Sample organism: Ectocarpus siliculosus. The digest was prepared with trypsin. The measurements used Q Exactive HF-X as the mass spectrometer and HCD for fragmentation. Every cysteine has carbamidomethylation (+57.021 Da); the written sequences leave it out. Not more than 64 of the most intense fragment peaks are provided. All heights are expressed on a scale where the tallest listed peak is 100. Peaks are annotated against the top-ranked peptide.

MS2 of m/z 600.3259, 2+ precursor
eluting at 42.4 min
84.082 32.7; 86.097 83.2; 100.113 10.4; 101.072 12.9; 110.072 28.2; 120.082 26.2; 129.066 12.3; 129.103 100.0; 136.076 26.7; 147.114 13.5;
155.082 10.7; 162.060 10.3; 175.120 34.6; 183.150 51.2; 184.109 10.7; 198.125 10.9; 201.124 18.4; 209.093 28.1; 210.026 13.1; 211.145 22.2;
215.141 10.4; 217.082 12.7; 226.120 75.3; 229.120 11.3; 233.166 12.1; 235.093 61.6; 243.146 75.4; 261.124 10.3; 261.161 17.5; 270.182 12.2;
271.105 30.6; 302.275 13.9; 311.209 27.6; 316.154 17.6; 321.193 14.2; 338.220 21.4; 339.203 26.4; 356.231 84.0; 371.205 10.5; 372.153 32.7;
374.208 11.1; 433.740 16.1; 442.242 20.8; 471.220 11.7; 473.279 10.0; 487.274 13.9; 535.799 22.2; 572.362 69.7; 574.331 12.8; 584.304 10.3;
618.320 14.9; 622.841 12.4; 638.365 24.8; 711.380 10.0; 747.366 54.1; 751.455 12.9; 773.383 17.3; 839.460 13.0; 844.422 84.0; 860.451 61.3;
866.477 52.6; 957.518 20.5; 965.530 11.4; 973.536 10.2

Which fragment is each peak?
y2 271.105
y3 372.153
y4 471.220
y5 584.304
y6 747.366
y7 844.422
y8 957.518
b2 243.146
b3 356.231
b2-NH3 226.120
b3-H2O 338.220
b3-NH3 339.203
int IPY 374.208
int PYLV 473.279
int PYLVTH 711.380
imm(K-NH3) 84.082
imm(L/I) 86.097
imm(H) 110.072
imm(Y) 136.076

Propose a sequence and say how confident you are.
NKIPYLVTHD
Certainty: 0.99

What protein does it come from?
40S ribosomal protein S4 (Esi_0162_0045, D7FLZ5), residues 134 to 143.